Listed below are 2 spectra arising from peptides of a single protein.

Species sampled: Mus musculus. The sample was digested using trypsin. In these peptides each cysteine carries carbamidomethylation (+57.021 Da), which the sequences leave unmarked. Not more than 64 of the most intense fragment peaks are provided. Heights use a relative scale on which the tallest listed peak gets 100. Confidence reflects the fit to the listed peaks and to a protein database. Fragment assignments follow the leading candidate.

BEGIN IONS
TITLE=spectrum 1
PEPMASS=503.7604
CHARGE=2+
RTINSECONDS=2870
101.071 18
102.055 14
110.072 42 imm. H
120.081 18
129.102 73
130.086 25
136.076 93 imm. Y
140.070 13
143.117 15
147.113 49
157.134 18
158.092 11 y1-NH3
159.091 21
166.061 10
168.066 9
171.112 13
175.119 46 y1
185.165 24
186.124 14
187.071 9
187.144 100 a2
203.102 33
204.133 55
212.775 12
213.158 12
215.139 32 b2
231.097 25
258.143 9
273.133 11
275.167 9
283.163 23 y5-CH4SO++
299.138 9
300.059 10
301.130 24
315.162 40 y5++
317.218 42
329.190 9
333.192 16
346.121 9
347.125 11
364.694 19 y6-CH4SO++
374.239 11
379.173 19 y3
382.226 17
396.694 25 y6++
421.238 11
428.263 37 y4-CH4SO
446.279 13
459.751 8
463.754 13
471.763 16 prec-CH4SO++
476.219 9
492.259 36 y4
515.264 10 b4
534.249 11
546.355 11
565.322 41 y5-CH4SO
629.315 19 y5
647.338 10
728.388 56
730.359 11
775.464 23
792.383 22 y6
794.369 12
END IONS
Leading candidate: TLYHLGM[+15.9949]R
Match confidence: very strong, 99%
Runners-up: none close

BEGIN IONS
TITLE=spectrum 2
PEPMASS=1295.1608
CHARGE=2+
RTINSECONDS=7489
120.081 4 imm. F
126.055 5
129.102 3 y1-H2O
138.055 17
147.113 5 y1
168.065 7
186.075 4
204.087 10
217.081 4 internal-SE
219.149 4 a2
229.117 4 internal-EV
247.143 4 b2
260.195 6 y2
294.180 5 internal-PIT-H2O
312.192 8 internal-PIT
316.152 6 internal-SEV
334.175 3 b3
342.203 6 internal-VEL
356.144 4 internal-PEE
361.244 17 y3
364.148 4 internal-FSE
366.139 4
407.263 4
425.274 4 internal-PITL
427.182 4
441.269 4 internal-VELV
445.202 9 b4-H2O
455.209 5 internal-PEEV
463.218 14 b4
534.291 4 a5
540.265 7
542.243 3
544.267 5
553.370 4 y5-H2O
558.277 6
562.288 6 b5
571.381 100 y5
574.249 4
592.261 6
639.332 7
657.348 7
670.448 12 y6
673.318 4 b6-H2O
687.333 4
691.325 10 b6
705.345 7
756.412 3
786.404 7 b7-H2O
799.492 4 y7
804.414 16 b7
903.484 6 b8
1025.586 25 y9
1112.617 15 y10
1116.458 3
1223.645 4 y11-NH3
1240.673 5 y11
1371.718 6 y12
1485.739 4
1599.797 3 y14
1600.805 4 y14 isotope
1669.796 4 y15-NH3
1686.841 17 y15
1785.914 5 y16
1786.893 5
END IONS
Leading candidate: VFSEVELVSNNMQSPEEVPITLK
Match confidence: very strong, 99%
Runners-up: none close

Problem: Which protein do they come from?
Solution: Dipeptidase 1 (Dpep1, P31428).

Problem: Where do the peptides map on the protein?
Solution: TLYHLGMR (155-162), VFSEVELVSNNMQSPEEVPITLK (349-371).

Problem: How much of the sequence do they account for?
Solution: Coverage by residue: 31 of 410 (8%).